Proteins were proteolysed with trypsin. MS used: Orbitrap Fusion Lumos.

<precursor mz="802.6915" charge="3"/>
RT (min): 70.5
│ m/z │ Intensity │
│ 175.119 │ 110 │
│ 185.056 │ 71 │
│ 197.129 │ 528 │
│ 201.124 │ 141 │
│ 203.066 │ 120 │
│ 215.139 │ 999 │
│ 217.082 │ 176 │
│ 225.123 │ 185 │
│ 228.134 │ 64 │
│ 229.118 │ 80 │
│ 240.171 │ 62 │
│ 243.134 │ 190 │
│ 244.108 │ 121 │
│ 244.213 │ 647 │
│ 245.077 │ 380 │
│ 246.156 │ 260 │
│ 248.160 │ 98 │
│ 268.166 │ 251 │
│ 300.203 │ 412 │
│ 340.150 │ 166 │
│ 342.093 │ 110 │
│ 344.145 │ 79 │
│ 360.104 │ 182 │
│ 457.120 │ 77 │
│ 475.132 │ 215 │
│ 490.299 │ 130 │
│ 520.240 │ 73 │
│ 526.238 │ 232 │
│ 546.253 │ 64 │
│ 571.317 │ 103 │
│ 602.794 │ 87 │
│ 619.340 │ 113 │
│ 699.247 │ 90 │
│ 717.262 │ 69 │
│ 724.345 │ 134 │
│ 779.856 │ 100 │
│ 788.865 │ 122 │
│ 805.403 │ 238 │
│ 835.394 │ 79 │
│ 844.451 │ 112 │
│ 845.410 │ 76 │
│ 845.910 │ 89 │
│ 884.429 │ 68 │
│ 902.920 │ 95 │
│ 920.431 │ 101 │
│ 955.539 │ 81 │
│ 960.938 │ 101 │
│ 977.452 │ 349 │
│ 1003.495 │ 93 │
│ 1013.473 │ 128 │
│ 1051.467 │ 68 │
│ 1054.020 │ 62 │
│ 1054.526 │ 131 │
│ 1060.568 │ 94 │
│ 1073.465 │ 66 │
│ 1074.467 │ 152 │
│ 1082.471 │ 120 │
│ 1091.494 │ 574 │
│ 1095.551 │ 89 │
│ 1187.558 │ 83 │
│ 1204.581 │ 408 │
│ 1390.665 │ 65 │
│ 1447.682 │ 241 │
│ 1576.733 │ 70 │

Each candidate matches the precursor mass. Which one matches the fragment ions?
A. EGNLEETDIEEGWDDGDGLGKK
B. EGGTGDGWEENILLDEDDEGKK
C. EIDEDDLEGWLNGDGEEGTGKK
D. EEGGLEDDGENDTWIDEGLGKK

C, namely EIDEDDLEGWLNGDGEEGTGKK.

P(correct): 0.99
Marked peaks: y5+ = 490.299 | y6+ = 619.340 | y8+ = 805.403 | y9+ = 920.431 | y10+ = 977.452 | y11+ = 1091.494 | y11++ = 546.253 | y12+ = 1204.581 | y12++ = 602.794 | y13+ = 1390.665 | y14+ = 1447.682 | y14++ = 724.345 | y15+ = 1576.733 | y15++ = 788.865 | y16++ = 845.410 | y17++ = 902.920 | y20++ = 1082.471 | b2+ = 243.134 | b6+ = 717.262 | y11-NH3+ = 1074.467 | y12-NH3+ = 1187.558 | y15-H2O++ = 779.856 | b2-H2O+ = 225.123 | b3-H2O+ = 340.150 | b6-H2O+ = 699.247 | a2+ = 215.139 | int(ID-CO) = 201.124 | int(DE-CO) = 217.082 | int(LN) = 228.134 | int(ID) = 229.118 | int(GW) = 244.108 | int(DE) = 245.077 | int(DED-H2O) = 342.093 | int(DDL) = 344.145 | int(DED) = 360.104 | int(DEDD) = 475.132 | y16++ iso1 = 845.910